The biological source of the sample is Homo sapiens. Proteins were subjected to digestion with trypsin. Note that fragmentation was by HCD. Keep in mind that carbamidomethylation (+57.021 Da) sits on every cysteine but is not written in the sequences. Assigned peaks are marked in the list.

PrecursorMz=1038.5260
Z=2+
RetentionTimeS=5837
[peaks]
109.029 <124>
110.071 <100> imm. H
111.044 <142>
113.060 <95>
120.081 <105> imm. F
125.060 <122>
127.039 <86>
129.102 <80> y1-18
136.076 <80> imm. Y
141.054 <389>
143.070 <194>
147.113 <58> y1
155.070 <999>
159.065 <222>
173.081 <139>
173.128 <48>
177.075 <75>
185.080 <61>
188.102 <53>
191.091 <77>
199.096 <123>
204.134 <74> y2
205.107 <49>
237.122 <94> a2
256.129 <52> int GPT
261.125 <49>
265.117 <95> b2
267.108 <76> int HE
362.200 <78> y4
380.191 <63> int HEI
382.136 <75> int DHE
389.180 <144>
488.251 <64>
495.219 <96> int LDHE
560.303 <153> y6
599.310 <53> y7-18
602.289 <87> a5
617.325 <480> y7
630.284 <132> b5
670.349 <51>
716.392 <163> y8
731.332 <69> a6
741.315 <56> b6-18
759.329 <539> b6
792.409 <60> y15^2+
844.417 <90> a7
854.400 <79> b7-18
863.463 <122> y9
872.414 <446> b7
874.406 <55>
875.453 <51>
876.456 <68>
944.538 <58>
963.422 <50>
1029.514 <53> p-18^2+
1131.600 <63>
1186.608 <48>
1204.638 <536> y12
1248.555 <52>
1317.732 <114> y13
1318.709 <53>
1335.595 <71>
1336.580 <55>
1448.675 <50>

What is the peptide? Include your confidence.
1. TYLDHEIPMLFVGPTGTGK: 99%

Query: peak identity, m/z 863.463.
The peak at m/z 863.463 comes from y9, that is, the last 9 residues (FVGPTGTGK), charge 1+.